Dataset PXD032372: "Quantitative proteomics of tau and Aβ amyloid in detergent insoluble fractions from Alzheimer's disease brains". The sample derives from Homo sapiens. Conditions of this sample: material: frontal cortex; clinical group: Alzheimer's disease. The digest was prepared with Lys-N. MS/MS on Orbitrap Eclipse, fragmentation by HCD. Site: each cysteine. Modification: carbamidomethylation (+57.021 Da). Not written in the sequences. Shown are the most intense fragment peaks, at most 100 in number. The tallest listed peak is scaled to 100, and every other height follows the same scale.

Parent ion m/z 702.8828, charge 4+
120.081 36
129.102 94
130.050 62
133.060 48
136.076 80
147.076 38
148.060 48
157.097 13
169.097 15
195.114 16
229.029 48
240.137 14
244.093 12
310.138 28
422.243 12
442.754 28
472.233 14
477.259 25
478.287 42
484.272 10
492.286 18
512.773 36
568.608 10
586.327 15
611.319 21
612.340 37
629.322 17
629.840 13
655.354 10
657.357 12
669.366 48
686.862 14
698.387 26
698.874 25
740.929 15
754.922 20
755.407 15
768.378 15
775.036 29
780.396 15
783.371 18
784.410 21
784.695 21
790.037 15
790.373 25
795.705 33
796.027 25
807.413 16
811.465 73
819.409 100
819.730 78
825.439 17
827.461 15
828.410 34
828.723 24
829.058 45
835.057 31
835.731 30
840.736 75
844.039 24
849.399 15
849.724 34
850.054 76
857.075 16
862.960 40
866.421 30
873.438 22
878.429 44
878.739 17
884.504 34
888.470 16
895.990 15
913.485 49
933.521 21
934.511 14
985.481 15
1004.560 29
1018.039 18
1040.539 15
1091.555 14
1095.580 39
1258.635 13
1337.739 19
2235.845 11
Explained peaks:
612.340 → y5+
933.521 → y8+ +HAI
1004.560 → y9+ +A
1337.739 → y12+ +GYL
669.366 → y12++
862.960 → y16++
913.485 → y17++ +T
657.357 → b6+
827.461 → b8+ +VA
884.504 → b9+ +G
442.754 → b9++
492.286 → b10++ +V
586.327 → b12++ +TS
629.840 → b13++ +S
686.862 → b14++ +N
129.102 → y1-H2O+
1018.039 → y20-H2O++
698.387 → parent-H2O++++
136.076 → imm Y
Match: KDGRISVAGVTSSNVGYLAHAIHQVTK [90%]
Matched intensity: 25% | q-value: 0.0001